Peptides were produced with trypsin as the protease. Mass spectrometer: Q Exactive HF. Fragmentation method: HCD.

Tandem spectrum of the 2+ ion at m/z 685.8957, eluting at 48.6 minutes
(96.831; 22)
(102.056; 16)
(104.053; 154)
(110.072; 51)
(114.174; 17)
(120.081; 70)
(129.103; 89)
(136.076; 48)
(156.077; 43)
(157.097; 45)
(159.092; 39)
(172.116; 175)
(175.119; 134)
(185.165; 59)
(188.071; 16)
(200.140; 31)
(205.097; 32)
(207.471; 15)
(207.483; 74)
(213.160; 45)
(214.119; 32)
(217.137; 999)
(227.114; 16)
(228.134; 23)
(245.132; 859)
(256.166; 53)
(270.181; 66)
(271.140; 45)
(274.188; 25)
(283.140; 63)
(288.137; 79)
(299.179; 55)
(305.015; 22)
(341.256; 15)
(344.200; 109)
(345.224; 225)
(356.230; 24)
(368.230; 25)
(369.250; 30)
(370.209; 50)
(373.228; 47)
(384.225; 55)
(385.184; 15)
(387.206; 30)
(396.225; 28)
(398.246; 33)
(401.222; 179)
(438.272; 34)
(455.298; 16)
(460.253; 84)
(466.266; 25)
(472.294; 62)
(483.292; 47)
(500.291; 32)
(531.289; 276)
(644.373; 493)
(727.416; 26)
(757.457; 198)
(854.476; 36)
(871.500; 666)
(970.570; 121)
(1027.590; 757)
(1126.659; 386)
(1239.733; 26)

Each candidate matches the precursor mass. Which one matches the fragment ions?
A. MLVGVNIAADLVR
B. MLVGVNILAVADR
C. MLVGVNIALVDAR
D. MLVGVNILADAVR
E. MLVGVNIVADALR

D, that is, MLVGVNILADAVR.

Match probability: 99%
Assigned peaks: [(217.14, "a2"), (245.13, "b2"), (1027.59, "y10"), (871.50, "y8"), (644.37, "y6"), (1126.66, "y11"), (531.29, "y5"), (345.22, "y3"), (757.46, "y7"), (401.22, "b4"), (104.05, "immonium M"), (175.12, "y1"), (970.57, "y9"), (344.20, "b3"), (129.10, "VG-CO internal"), (460.25, "y4"), (270.18, "LVG internal"), (472.29, "a5"), (185.17, "LV-CO internal"), (384.23, "GVNI internal"), (256.17, "VGV internal"), (370.21, "VGVN internal"), (373.23, "a4"), (213.16, "LV internal"), (271.14, "GVN internal"), (157.10, "VG internal"), (854.48, "y8-NH3"), (214.12, "VN internal"), (500.29, "b5"), (200.14, "NI-CO internal"), (369.25, "LVGV internal"), (727.42, "b7"), (1239.73, "y12"), (274.19, "y2"), (228.13, "NI internal")]